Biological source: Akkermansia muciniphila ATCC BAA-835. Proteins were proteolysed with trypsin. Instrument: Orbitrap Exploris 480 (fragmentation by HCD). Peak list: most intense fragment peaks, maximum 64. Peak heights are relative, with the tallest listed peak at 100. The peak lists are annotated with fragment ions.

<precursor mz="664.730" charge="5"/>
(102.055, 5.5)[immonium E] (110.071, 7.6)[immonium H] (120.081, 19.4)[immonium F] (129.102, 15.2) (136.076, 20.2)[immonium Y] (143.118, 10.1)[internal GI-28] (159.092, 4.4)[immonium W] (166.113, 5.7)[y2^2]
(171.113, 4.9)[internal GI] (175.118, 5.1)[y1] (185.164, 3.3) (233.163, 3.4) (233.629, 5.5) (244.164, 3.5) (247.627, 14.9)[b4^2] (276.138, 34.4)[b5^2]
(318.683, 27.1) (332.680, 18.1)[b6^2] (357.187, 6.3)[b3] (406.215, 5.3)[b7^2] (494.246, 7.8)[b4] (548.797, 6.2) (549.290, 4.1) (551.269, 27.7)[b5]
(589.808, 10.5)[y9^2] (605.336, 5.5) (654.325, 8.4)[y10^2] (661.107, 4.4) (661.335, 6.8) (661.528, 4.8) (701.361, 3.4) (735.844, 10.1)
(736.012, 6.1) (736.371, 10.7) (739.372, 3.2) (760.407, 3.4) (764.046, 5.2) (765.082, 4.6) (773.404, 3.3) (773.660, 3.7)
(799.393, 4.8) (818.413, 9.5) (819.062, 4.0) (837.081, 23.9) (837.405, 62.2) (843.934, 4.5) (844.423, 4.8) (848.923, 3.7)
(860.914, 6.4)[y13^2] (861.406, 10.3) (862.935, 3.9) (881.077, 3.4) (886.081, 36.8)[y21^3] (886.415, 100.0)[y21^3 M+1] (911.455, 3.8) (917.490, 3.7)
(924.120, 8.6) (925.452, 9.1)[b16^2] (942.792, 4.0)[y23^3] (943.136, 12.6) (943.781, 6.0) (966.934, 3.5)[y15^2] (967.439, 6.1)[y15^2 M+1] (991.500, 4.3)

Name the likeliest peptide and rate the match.
RAEHGIFGYTRVPDSYYEAVTNWFERR (0.99)

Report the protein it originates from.
cysteine-S-conjugate beta-lyase (Amuc_1798, B2UN05), residues 50 to 76.